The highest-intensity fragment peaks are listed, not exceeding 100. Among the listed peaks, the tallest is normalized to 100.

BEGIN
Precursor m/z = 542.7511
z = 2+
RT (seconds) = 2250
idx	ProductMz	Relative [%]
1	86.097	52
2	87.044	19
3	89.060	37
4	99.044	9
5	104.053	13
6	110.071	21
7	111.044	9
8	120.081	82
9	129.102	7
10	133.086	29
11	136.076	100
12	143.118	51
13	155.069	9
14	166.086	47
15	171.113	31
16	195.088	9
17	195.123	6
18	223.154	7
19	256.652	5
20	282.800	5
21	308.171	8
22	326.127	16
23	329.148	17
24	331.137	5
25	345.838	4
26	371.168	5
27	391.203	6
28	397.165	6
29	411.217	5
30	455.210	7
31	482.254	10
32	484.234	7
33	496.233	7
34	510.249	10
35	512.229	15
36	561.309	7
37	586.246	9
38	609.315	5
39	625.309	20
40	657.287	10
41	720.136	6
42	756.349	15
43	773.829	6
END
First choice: VAM[+15.9949]GHIMYF (favoured) / VAMGHIM[+15.9949]YF (outside chance)
The peaks do not settle the modification site.
Organism: Homo sapiens
Fragment matches for the leading candidate: 136.076 (imm. Y); 120.081 (imm. F); 86.097 (imm. L/I); 143.118 (a2); 166.086 (y1); 171.113 (b2); 110.071 (imm. H); 625.309 (b6); 329.148 (y2); 512.229 (b5); 756.349 (b7); 104.053 (imm. M); 195.088 (int. GH); 308.171 (int. GHI); 561.309 (b6-CH4SO); 484.234 (a5)

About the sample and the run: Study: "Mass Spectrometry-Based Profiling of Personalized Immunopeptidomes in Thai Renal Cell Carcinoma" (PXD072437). Derived from Homo sapiens. Conditions of this sample: material: kidney tumour tissue; clinical group: renal cell carcinoma; extract: HLA class I immunopeptides (W6/32 immunoprecipitation); fraction: 7. The workflow contained no protease digestion step. Instrument used: Q Exactive HF.